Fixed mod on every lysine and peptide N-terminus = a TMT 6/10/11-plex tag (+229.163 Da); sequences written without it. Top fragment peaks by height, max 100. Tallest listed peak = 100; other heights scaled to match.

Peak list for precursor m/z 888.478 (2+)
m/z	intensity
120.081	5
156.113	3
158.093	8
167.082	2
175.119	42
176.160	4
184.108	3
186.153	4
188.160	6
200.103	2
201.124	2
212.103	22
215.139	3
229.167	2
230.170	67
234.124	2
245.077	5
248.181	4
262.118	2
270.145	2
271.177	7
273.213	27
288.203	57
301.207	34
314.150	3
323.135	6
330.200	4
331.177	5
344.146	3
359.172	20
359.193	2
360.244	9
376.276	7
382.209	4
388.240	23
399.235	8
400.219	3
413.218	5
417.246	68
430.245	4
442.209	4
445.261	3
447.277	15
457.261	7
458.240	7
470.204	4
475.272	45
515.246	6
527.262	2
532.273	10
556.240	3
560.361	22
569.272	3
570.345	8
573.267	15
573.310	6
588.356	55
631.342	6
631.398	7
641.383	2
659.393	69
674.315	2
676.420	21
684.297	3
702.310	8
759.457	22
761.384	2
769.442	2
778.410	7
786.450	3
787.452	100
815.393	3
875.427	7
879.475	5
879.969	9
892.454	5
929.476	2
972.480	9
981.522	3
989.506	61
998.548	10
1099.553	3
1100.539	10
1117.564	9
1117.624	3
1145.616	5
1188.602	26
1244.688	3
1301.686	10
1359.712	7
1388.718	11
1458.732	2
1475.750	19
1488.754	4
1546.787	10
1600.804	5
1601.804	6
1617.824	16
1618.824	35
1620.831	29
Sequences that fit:
* ASSLAQPNFVDEIR [secure]
Elemental formula: C75[13C]4H127N20[15N]O25; Monoisotopic mass: 1774.9417 Da; Matched intensity: 82%; Bonds covered: 13 of 13; Protein match: Uncharacterized protein DmX (Rbcn-3A, Q24593); Taxon: Drosophila melanogaster
Peak labels:
mz,ion
175.119,y1
288.203,y2
417.246,y3
532.273,y4
631.342,y5
778.410,y6
892.454,y7
989.506,y8
1117.564,y9
1188.602,y10
1301.686,y11
1388.718,y12
1475.750,y13
301.207,b1
388.240,b2
475.272,b3
588.356,b4
659.393,b5
787.452,b6
998.548,b8
1145.616,b9
1244.688,b10
1359.712,b11
1488.754,b12
158.093,y1-NH3
271.177,y2-NH3
399.235,y3-H2O
400.219,y3-NH3
515.246,y4-NH3
761.384,y6-NH3
875.427,y7-NH3
972.480,y8-NH3
1099.553,y9-H2O
1100.539,y9-NH3
1458.732,y13-NH3
457.261,b3-H2O
570.345,b4-H2O
641.383,b5-H2O
769.442,b6-H2O
981.522,b8-NH3
273.213,a1
360.244,a2
447.277,a3
560.361,a4
631.398,a5
759.457,a6
1117.624,a9
879.475,precursor-H2O(2+)
879.969,precursor-NH3(2+)
184.108,internal-PN-CO
200.103,internal-AQ
201.124,internal-SL
212.103,internal-PN
234.124,internal-NF-CO
245.077,internal-DE
262.118,internal-NF
344.146,internal-VDE
359.172,internal-PNF
359.193,internal-SSLA
458.240,internal-PNFV
573.267,internal-PNFVD
702.310,internal-PNFVDE
120.081,imm F
230.170,whole tag

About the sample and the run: The sample was taken from Drosophila melanogaster. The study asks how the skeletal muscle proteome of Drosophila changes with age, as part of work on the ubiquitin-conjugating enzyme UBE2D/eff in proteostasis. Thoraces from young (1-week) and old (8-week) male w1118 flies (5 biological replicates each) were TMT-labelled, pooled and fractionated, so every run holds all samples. The sample: run type: fraction series; strain: w1118; material: thorax (skeletal muscle), male; mixed conditions: age 1 week and 8 weeks; fraction: 15. The digestion used trypsin. Which instrument and fragmentation? Orbitrap Fusion and HCD.